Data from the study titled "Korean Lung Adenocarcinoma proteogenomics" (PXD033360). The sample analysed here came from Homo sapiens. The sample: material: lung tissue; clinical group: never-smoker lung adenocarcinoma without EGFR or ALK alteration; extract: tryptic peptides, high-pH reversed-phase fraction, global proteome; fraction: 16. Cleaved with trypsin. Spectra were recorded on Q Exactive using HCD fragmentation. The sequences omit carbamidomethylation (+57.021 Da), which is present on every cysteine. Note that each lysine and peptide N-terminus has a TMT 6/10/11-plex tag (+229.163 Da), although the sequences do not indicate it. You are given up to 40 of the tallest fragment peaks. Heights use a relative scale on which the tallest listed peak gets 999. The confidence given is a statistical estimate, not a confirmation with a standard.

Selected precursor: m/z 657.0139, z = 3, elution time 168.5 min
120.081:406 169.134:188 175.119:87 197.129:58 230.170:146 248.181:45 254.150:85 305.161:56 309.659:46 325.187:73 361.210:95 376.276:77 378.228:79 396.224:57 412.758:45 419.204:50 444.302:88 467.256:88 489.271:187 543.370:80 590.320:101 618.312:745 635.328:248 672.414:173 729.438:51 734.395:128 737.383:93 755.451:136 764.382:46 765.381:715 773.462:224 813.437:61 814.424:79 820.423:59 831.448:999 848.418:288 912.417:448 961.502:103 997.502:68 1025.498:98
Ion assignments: imm(F) = 120.081, internal PV-CO = 169.134, y1 = 175.119, internal PV = 197.129, cleaved tag = 230.170, internal PVG = 254.150, y2-NH3 = 305.161, internal PVGA = 325.187, b1 = 361.210, internal PVGAA = 396.224, y3-NH3 = 419.204, b2 = 489.271, a3 = 590.320, b3 = 618.312, y6 = 635.328, y7 = 734.395, a4 = 737.383, b4 = 765.381, y8-NH3 = 814.424, y8 = 831.448, b5-CH4SO = 848.418, b5 = 912.417, b6-CH4SO = 961.502, a6 = 997.502, b6 = 1025.498
Potential peptides:
#1 MQEFM[+15.9949]ILPVGAANFR (confident)
Elemental formula: C86[13C]4H142N21[15N]O23S2
Calculated monoisotopic mass: 1968.0164 Da
Mass error: +1.8 ppm
Cleavages seen: 10 of 14
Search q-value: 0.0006
Source protein: Alpha-enolase (ENO1, P06733)
Observed mass: 1968.020 Da